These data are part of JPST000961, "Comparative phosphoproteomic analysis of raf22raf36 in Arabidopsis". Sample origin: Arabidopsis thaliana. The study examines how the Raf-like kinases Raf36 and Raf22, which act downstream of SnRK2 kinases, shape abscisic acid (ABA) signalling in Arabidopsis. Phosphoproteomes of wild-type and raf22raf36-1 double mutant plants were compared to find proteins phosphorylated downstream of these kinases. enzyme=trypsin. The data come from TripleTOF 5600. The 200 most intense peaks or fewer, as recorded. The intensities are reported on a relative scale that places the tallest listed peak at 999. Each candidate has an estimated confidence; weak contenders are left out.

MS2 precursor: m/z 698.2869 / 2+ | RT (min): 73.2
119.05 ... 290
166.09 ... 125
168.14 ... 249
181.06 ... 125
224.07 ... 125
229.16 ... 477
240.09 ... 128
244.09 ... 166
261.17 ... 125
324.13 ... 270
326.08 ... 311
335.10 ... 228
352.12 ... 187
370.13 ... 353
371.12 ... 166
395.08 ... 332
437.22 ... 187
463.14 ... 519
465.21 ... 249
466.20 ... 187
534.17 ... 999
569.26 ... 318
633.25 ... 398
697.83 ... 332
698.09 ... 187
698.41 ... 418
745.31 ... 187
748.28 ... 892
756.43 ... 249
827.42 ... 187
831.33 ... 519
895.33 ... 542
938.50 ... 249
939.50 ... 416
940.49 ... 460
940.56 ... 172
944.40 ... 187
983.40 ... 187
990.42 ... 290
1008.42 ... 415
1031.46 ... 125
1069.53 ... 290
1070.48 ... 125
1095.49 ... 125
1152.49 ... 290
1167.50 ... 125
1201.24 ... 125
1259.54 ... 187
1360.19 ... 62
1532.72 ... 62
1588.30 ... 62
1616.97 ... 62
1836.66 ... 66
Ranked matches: {"ENGSLFDVAHM[Oxidation]C[Carbamidomethyl]": "firm, 99%"}
PTMs: oxidation on M11 and carbamidomethylation on C12; Theoretical neutral mass: 1394.5595 Da; Precursor error: -0.2 ppm; Share of listed intensity explained: 45%; Backbone bonds with an ion: 8 of 11; Measured neutral mass: 1394.559 Da; Specificity: one end was not made by the enzyme; Stretches of unproven order: E1-N2, G3-S4, M11-C12
Fragment ions: y4 (534.17) | y6 (748.28) | y7 (895.33) | y3 (463.14) | y7-CH4SO (831.33) | y8 (1008.42) | y5 (633.25) | b4-H2O (370.13) | y2 (326.08) | y8-H2O (990.42) | y10 (1152.49) | b7-H2O (745.31) | b2 (244.09) | b4-NH3 (371.12) | y9-CH4SO (1031.46) | b10 (1070.48)